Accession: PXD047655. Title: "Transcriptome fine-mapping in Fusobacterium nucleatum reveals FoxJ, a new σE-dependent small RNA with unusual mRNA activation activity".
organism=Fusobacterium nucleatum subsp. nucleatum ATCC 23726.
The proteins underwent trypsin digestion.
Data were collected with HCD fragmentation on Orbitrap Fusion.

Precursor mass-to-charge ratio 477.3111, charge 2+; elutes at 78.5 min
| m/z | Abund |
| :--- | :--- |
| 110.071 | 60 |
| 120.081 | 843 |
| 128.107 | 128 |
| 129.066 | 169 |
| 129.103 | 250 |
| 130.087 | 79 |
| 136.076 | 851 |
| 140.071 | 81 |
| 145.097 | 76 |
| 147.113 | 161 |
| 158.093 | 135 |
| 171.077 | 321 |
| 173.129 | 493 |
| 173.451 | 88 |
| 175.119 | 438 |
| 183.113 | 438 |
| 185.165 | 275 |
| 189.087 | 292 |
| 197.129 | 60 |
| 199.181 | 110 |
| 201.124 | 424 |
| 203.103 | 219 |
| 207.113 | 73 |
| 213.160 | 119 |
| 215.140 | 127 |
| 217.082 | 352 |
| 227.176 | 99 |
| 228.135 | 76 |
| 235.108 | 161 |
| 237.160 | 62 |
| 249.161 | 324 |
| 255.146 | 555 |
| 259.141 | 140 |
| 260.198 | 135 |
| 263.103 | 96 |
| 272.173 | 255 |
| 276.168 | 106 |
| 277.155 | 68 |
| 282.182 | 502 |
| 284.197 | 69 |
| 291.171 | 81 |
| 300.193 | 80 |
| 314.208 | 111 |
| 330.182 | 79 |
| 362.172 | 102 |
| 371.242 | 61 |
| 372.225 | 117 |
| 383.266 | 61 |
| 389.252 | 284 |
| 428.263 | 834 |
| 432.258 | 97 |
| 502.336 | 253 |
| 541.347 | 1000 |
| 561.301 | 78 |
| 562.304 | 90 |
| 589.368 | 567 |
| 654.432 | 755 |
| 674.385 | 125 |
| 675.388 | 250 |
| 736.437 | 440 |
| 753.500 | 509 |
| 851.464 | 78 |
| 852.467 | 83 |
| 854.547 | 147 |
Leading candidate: VTVILGVPR, probability 99%
Calculated mass: 952.6070 Da; Precursor error: +0.7 ppm; Explained intensity: 48%; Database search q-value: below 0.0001; From protein: AMP-binding enzyme (HMPREF0397_1293, D5RDK8); Protein positions: 231-239; Taxon: Fusobacterium nucleatum
Assignments:
158.093  y1-NH3+
173.129  a2+
175.119  y1+
183.113  b2-H2O+
185.165  int VI-CO
197.129  int VP
199.181  int IL-CO
201.124  b2+
213.160  int VI
227.176  int IL
255.146  y2-NH3+
272.173  y2+
282.182  b3-H2O+
284.197  int ILG
300.193  b3+
314.208  int TVI
371.242  y3+
383.266  int VILG
428.263  y4+
541.347  y5+
654.432  y6+
753.500  y7+
854.547  y8+